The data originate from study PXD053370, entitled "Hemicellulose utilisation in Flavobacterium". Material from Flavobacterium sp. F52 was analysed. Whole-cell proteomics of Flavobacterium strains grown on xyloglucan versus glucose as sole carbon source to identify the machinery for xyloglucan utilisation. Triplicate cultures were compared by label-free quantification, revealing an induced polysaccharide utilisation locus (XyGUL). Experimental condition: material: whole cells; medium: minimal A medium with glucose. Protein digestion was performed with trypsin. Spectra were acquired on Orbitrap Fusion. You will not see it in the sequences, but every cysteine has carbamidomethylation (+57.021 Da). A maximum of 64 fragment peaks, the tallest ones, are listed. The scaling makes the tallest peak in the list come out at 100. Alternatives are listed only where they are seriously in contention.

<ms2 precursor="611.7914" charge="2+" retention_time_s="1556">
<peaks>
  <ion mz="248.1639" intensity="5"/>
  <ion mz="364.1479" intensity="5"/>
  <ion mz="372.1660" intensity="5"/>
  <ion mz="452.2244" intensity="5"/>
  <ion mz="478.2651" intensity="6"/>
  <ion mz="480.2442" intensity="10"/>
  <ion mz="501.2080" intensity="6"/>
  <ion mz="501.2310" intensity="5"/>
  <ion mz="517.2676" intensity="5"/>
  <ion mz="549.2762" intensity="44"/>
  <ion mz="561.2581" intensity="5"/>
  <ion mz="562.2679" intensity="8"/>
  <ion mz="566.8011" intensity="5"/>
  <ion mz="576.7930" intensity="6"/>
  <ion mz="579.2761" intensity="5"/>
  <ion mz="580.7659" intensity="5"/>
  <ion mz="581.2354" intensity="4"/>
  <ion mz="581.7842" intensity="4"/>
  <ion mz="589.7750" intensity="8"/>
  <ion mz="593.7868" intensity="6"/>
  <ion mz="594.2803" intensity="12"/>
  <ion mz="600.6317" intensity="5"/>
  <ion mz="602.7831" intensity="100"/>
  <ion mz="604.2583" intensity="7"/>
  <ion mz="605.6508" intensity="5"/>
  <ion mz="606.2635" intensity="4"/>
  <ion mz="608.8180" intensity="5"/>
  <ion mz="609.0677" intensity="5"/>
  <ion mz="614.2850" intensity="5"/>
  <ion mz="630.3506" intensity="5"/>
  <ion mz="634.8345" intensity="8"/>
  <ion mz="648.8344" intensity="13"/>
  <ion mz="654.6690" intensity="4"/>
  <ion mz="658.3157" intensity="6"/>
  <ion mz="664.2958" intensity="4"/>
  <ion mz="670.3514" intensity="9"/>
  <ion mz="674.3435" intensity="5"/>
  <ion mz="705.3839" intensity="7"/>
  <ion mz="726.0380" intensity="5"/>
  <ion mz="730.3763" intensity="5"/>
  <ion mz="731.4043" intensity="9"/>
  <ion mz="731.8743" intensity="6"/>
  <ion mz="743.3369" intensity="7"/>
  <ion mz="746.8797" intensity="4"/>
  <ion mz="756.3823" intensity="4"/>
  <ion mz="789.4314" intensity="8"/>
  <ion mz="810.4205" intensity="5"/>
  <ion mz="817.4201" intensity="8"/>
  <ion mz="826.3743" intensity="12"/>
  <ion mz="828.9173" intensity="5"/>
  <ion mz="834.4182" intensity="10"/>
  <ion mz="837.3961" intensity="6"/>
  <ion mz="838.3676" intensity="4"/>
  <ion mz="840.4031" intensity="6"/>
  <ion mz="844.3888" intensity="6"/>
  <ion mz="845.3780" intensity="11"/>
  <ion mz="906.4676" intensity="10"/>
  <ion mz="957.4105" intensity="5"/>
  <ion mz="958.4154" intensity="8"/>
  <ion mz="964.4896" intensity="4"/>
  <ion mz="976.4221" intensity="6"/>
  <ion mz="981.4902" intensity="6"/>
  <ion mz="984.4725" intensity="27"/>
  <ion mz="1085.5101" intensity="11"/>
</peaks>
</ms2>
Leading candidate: EEFFPNTPNK - very likely, 90%
Monoisotopic mass: 1221.5666 Da
Precursor mass error: +1.3 ppm
Backbone bonds with an ion: 3 of 9
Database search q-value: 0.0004
From protein: NADH-quinone oxidoreductase subunit H (nqo8, A0AAC9CYH9)
Position in protein: 66-75
Precursor neutral mass: 1221.568 Da
Order not shown by the fragments: P5-K10
Interpreted peaks:
mz,ion
670.35,y6
817.42,y7 +F
964.49,y8 +F
602.78,precursor-H2O^2+